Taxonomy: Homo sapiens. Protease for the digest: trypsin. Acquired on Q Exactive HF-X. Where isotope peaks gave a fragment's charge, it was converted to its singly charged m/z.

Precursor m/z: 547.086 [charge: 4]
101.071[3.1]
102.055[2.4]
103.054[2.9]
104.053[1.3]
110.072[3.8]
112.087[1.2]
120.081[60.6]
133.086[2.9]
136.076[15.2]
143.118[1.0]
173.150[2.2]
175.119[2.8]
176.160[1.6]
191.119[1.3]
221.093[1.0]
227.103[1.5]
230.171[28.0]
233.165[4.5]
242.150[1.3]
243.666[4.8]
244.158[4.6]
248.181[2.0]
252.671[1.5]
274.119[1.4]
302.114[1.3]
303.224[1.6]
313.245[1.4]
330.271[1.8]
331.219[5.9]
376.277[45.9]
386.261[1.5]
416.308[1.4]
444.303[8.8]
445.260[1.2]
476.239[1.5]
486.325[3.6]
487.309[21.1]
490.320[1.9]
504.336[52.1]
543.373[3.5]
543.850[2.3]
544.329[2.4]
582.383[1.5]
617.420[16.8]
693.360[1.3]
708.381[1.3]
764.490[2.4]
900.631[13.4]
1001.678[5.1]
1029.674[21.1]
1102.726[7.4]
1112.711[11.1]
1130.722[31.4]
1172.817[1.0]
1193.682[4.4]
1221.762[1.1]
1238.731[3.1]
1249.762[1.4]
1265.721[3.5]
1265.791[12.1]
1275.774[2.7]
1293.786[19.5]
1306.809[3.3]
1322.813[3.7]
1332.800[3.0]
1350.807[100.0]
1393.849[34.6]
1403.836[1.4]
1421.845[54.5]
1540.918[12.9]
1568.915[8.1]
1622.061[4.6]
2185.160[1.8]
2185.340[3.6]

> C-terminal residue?
Lysine, written K.

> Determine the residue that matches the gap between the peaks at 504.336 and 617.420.
Difference 113.084, in line with leucine or isoleucine (L/I) (residue mass 113.084).

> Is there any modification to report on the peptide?
Yes, record a TMT 6/10/11-plex tag on the N-terminus, a TMT 6/10/11-plex tag on K4 and a TMT 6/10/11-plex tag on K13.

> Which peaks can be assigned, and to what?
376.28	y1 +K(tmt)
504.34	y2 +Q
252.67	y2(2+)
617.42	y3 +L
764.49	y4 +F
331.22	b1 +(tmt)-T
444.30	b2 +I
543.37	b3 +V
900.63	b4 +K(tmt)
1029.67	b5 +E
1130.72	b6 +T
1293.79	b7 +Y
1350.81	b8 +G
1421.85	b9 +A
1568.92	b10 +F
486.33	y2-H2O
487.31	y2-NH3
244.16	y2-NH3(2+)
1112.71	b6-H2O
1275.77	b7-H2O
1332.80	b8-H2O
1403.84	b9-H2O
303.22	a1
416.31	a2
1001.68	a5
1102.73	a6
1265.79	a7
1322.81	a8
1393.85	a9
1540.92	a10
2185.34	p
221.09	internal YG
242.15	internal LQ
101.07	imm. Q
102.06	imm. E
120.08	imm. F
136.08	imm. Y
230.17	intact tag

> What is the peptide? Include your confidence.
(tmt)-TIVK(tmt)ETYGAFLQK(tmt)
Confidence in the match: very strong
Lower-ranked matches: -

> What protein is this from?
Exocyst complex component 7 (EXOC7, Q9UPT5), residues 690 to 702.

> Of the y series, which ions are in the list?
y1, y2, y3 and y4.

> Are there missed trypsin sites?
The sequence shows 1: after K4.

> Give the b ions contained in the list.
b1, b2, b3, b4, b5, b6, b7, b8, b9 and b10.